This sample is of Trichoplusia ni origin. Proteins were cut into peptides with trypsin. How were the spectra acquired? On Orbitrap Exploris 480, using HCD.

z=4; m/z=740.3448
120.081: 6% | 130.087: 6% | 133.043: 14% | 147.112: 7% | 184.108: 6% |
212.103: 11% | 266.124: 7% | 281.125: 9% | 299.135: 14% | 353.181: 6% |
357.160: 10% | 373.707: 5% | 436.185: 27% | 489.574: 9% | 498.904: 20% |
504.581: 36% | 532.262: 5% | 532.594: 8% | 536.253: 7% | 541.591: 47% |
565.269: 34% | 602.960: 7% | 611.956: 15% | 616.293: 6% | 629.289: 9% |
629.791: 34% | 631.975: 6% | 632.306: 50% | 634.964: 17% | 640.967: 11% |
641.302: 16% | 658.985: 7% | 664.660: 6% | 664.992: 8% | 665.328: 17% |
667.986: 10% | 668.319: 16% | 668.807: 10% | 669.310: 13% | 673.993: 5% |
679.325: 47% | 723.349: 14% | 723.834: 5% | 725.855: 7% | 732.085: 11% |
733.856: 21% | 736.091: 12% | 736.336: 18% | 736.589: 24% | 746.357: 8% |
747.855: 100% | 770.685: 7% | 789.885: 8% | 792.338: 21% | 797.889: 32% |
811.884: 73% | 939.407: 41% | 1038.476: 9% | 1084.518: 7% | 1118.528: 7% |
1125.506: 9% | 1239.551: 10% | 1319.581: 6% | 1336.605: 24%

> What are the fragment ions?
{"y1 +K": 147.112, "y3 +C[+57.0215]E": 436.185, "y5 +PV": 632.306, "y6 +C[+57.0215]": 792.338, "y7 +F": 939.407, "y8 +V": 1038.476, "y9 +S": 1125.506, "y10 +N": 1239.551, "y11 +P": 1336.605, "y11^2": 668.807, "b6^2": 373.707, "b9^2 +HMD": 565.269, "b10^2 +E": 629.791, "b11^2 +V": 679.325, "b12^2 +H": 747.855, "b12^3": 498.904, "b13^2 +Q": 811.884, "b13^3": 541.591, "b15^3 +PN": 611.956, "b16^3 +S": 640.967, "b17^3 +V": 673.993, "y1-NH3": 130.087, "y11-NH3": 1319.581, "y12-H2O^2": 723.834, "precursor-NH3^4": 736.091, "internal PN-CO": 184.108, "internal PN": 212.103, "internal HQ": 266.124, "internal PNS-H2O": 281.125, "internal PNS": 299.135, "internal C[+57.0215]PV": 357.160, "imm F": 120.081, "imm C(cam)": 133.043, "b16^3 iso1": 641.302, "y11^2 iso1": 669.310, "precursor-NH3^4 iso1": 736.336, "precursor-NH3^4 iso2": 736.589}

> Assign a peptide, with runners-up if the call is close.
RAAYQRHMDEVHQPNSVFC[+57.0215]PVC[+57.0215]EK (very strong, 99%)

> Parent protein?
Zinc finger protein Xfin-like (LOC113504581, A0A7E5WRG6), residues 1410 to 1433.

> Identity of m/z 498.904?
mz=498.904; ion=b12^3; description=the first 12 residues (RAAYQRHMDEVH), charge 3+

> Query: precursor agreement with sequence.
The calculated value is m/z 740.3444, and the resulting error is +0.6 ppm.

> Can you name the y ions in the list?
y1, y3, y5, y6, y7, y8, y9, y10 and y11.